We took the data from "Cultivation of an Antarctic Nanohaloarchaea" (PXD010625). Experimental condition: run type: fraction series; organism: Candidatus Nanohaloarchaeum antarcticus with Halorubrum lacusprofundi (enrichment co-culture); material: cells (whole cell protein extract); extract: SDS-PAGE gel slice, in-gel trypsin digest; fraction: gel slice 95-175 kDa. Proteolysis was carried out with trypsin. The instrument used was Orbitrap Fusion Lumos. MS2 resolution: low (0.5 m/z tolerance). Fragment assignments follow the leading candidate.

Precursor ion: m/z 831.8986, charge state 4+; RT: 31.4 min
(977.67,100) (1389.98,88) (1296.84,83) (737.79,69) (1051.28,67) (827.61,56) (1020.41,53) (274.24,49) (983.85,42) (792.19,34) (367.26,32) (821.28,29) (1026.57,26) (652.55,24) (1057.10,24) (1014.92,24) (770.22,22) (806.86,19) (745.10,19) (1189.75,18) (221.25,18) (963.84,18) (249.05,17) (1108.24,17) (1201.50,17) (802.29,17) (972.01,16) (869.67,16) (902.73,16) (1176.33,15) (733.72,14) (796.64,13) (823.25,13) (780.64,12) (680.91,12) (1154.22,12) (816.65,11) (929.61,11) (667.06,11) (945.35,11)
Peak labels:
274.24 → y4++
367.26 → y6++
667.06 → y12++
802.29 → y21+++
869.67 → y23+++
1026.57 → y27+++
249.05 → b2
1176.33 → b10
1154.22 → b20++
1189.75 → b21++
1296.84 → b23++
1389.98 → b25++
1051.28 → b28+++
221.25 → a2
827.61 → precursor-H2O++++
Peptide: TFEPEDSDRVFTSVRPESLNAVDADTRDR
Confidence: 90%
Competing matches: none in contention
PTMs: none
Calculated monoisotopic mass: 3323.5654 Da
Precursor mass error: -0.0 ppm
Matched intensity: 45%
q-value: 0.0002
Measured neutral mass: 3323.565 Da